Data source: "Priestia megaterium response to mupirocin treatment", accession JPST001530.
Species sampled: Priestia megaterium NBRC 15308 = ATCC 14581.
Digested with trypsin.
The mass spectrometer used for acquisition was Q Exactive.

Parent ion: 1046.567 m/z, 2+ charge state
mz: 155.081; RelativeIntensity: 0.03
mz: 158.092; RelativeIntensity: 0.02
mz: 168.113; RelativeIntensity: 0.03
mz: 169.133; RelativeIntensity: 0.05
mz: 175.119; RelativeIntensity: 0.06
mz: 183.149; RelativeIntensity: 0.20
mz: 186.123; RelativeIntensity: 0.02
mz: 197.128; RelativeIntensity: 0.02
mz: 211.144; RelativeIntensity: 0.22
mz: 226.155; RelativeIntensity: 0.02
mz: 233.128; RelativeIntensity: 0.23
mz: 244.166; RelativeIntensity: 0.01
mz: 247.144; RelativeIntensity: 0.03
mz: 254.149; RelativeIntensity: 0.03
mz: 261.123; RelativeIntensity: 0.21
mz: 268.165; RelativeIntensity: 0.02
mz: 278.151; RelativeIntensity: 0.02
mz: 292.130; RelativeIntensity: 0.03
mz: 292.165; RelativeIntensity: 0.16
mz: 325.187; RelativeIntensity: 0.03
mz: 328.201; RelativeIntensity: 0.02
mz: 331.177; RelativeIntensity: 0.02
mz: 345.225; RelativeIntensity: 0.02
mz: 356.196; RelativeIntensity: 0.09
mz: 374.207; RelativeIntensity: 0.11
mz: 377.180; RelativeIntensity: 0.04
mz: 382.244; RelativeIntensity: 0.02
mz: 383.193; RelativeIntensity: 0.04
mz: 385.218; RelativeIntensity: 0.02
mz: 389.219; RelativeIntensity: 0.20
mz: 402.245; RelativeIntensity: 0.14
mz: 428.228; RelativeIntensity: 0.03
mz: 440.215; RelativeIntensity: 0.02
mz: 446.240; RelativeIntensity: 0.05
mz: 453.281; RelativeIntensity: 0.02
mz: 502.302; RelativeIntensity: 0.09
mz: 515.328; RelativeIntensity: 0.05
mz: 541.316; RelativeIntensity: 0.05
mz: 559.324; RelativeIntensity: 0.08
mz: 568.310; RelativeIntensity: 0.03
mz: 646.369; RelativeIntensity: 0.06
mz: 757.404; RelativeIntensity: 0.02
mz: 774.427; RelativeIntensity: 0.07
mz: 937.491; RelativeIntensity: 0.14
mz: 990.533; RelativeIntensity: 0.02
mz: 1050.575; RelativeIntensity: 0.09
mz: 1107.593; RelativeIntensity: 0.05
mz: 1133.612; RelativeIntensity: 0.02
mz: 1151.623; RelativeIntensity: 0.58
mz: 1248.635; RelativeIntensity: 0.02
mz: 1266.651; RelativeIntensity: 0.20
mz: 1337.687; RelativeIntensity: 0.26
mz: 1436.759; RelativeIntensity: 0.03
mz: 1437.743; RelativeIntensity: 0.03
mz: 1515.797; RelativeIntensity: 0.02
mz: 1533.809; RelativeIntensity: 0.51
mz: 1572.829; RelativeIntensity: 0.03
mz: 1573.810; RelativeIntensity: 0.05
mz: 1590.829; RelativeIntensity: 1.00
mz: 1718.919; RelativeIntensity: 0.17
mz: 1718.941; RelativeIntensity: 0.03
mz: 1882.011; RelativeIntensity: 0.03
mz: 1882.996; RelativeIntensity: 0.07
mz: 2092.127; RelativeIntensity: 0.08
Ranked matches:
1) LPYKGPVADTLYQMIGGLR - 99%
Modified residues: none
Calculated monoisotopic mass: 2091.1187 Da
Explained intensity: 92%
Bond coverage: 16 of 18
Protein: Inosine-5'-monophosphate dehydrogenase (guaB, A0A0B6AHX8)
Protein's organism: Priestia megaterium
Neutral mass: 2091.119 Da
Order taken from the database: L1-P2, G17-L18
Fragment annotation: y(1) 175.119, y(3) 345.225, y(4) 402.245, y(5) 515.328, y(6) 646.369, y(7) 774.427, y(8) 937.491, y(9) 1050.575, y(10) 1151.623, y(11) 1266.651, y(12) 1337.687, y(13) 1436.759, y(14) 1533.809, y(15) 1590.829, y(16) 1718.919, b(2) 211.144, b(3) 374.207, b(4) 502.302, b(5) 559.324, y(1)-17 158.092, y(3)-17 328.201, y(4)-17 385.218, y(7)-17 757.404, y(10)-18 1133.612, y(11)-18 1248.635, y(14)-18 1515.797, y(15)-18 1572.829, y(15)-17 1573.810, b(3)-18 356.196, b(5)-18 541.316, a(2) 183.149, precursor 2092.127, internal-GP 155.081, internal-PV-28 169.133, internal-KG 186.123, internal-PV 197.128, internal-PY-28 233.128, internal-GPV 254.149, internal-PY 261.123, internal-PVA 268.165, internal-YQ 292.130, internal-YK 292.165, internal-GPVA 325.187, internal-KGPV 382.244, internal-PVAD 383.193, internal-PYK 389.219, internal-PYKG 446.240